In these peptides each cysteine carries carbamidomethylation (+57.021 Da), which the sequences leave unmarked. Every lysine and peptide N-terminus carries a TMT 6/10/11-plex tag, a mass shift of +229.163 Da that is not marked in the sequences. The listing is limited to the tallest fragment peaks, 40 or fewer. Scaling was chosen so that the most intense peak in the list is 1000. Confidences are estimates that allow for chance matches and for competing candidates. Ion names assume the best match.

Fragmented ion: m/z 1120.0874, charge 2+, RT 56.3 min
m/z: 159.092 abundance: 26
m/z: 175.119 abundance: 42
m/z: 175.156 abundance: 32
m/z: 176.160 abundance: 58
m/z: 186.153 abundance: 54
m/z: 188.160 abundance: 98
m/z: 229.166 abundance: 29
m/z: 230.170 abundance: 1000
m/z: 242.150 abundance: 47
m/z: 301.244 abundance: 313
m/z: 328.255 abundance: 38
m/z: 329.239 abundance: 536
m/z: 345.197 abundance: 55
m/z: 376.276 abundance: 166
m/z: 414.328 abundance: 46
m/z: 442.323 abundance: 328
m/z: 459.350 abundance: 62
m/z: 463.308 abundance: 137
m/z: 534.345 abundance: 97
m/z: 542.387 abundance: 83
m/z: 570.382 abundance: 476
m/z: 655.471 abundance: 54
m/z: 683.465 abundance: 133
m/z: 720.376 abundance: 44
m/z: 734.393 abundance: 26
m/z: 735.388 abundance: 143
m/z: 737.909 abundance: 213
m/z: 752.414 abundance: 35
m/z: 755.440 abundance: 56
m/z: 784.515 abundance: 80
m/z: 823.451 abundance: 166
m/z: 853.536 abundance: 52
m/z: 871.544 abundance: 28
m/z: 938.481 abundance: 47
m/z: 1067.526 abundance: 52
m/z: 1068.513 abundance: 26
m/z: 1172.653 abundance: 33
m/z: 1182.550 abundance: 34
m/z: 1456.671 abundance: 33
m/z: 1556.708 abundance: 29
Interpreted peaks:
230.170,tag ion
329.239,b1+
570.382,b3+
442.323,b2+
301.244,a1+
376.276,y1+
823.451,y5+
735.388,y4-NH3+
463.308,y2+
683.465,b4+
534.345,y3+
542.387,a3+
784.515,b5+
655.471,a4+
853.536,b6-H2O+
1067.526,y7+
938.481,y6+
242.150,internal LQ
414.328,a2+
752.414,y4+
1182.550,y8+
1172.653,b8+
1556.708,y11+
871.544,b6+
159.092,immonium W
Best match: VLQLTSWDEDAW[Dioxidation]ASK
Est. probability: 0.90
Modified residues: dioxidation on W12; Elemental formula: C95[13C]8H157N21[15N]2O32; Precursor error: +1.3 ppm; Matched intensity: 83%; Bonds covered: 14 of 14; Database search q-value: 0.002; Organism: Mus musculus

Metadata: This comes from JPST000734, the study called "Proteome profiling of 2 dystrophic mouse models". Species sampled: Mus musculus. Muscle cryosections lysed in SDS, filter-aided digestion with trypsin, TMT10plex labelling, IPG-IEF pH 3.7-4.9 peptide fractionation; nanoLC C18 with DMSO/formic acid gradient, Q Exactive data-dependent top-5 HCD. Conditions of this sample: strain: C57BL/6 background; material: tibialis anterior muscle; health: mixed: healthy and Duchenne muscular dystrophy models; multiplexed genotypes: wild type, mdx, mdx52 (3 mice each); fraction: IEF fraction 22. Protein digestion was performed with trypsin. Mass spectrometer: Q Exactive. Fragmentation method: HCD.